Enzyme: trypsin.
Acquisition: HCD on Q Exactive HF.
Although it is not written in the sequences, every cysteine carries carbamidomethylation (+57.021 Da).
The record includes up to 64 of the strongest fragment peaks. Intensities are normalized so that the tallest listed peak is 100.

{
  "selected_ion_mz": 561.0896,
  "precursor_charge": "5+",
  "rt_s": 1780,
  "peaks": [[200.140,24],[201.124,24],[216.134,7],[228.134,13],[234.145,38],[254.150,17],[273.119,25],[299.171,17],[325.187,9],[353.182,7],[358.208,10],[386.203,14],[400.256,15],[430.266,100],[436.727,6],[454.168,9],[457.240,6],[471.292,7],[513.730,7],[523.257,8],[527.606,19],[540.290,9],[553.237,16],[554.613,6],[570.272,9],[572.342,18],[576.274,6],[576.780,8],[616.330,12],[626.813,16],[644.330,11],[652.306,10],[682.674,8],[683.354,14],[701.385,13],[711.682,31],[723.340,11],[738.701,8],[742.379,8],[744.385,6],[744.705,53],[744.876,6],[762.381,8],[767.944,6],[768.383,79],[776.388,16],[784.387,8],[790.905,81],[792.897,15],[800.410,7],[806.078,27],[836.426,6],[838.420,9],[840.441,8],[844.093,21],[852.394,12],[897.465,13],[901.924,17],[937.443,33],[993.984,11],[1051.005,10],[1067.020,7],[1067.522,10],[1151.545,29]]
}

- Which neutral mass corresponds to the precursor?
  That works out to 2800.412 Da: (m/z − 1.00728) × 5.

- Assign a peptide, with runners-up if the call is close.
  ISANLAVSDHNVPTTDRSHGIADPVSK
Conf.: 0.99

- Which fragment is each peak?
  y2 = 234.145; y4 = 430.266; y6 = 616.330; y14 2+ = 742.379; y15 2+ = 790.905; y15 3+ = 527.606; y16 2+ = 840.441; y17 2+ = 897.465; y18 3+ = 644.330; y19 3+ = 682.674; y20 2+ = 1067.020; y20 3+ = 711.682; y21 3+ = 744.705; y22 3+ = 768.383; y23 3+ = 806.078; y24 3+ = 844.093; b2 = 201.124; b4 = 386.203; y2-H2O = 216.134; b3-H2O = 254.150; a4 = 358.208; internal NL-CO = 200.140; internal NL = 228.134; internal SAN = 273.119; internal ANL = 299.171; internal SDHN = 454.168; y20 2+ 13C = 1067.522
Looks chimeric with: VPLHFM[+15.9949]NQETAPGVK, charge 3, m/z 561.96; its peaks: y4 = 400.256; y5 = 471.292; y6 = 572.342; y7 = 701.385